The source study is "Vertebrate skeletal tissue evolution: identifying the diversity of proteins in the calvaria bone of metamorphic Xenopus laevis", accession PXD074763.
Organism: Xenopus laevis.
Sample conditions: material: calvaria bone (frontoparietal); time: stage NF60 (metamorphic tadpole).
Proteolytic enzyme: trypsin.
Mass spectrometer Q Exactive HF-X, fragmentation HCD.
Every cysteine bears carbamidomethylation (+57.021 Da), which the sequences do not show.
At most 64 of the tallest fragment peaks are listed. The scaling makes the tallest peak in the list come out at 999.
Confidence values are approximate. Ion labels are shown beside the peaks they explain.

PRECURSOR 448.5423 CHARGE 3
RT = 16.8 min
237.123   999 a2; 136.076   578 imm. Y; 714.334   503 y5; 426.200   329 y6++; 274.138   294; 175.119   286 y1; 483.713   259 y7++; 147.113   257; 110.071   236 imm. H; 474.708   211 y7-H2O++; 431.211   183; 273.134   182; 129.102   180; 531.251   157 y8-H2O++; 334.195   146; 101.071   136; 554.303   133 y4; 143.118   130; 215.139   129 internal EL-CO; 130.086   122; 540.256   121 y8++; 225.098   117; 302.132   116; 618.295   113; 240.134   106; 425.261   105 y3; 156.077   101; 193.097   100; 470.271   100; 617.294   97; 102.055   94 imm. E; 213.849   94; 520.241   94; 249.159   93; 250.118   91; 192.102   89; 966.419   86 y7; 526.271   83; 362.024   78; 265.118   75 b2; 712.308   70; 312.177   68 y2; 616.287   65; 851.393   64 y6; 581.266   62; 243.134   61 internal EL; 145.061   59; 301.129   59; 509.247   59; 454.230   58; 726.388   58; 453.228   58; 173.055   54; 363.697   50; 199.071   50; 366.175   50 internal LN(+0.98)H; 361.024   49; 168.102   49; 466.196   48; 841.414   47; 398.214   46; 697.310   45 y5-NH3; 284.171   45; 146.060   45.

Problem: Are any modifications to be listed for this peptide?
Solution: Yes, as follows: deamidation on N4.

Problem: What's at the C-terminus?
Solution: Arginine, i.e. R.

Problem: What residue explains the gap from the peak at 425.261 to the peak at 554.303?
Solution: Between the peaks lies a gap of 129.042, matching glutamate (E), for which the residue mass is 129.043.

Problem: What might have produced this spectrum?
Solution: TYLN(+0.98)HCELHR
Confidence: 99%
Other candidates: none in contention

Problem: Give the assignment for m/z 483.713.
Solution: m/z 483.713: y7++, the last 7 residues (NHCELHR), charge 2+.

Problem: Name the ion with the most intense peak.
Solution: What appears at m/z 237.123 is a2, namely the first 2 residues (TY), charge 1+, minus CO.

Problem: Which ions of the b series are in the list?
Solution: b2.

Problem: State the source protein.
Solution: Follistatin-related protein 1 (xFRP, Q7ZY42), residues 73 to 82 (other genes whose proteins hold it: 2).